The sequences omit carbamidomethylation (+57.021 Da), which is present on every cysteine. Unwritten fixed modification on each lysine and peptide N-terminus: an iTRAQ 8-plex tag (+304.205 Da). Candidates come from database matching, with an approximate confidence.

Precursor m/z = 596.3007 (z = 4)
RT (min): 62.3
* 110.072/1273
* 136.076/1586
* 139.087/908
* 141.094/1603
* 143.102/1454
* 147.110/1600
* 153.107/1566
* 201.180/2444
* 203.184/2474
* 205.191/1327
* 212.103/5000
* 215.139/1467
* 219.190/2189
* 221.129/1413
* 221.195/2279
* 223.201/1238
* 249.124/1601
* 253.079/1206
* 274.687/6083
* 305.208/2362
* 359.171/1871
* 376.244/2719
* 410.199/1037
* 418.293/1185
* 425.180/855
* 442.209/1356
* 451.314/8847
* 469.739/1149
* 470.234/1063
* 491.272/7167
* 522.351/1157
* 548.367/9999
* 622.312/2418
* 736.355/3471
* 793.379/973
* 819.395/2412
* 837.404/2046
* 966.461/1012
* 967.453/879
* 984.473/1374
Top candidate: ADMNTFPNFTFEDPK (99%)
Modifications: only the fixed ones
Formula: C94[13C]14H160N24[15N]2O32S
Backbone bonds with an ion: 8 of 14
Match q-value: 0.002
Source protein: ATP synthase peripheral stalk subunit F6, mitochondrial (ATP5PF, P13618)
Order not shown by the fragments: P7-D13
Peak labels: 548.367 [y2], 451.314 [y1], 491.272 [b2], 274.687 [y2++], 212.103 [int PN], 736.355 [b4], 376.244 [b1], 622.312 [b3], 819.395 [b5-H2O], 305.208 [cleaved tag], 837.404 [b5], 359.171 [int FPN], 249.124 [int TF], 221.129 [int TF-CO], 984.473 [b6], 966.461 [b6-H2O]

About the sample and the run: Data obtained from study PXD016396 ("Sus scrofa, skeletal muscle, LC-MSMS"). The sample was prepared from Sus scrofa domesticus. Experimental condition: run type: fraction series; strain: Duroc x Landrace x Large White crossbred; material: longissimus dorsi skeletal muscle; multiplexed diets: control (1.31% lysine), lysine deficiency (0.83% lysine), lysine rescue, pooled reference; fraction: 14. Peptides were generated by digestion with trypsin. Data were collected with HCD fragmentation on Orbitrap Fusion.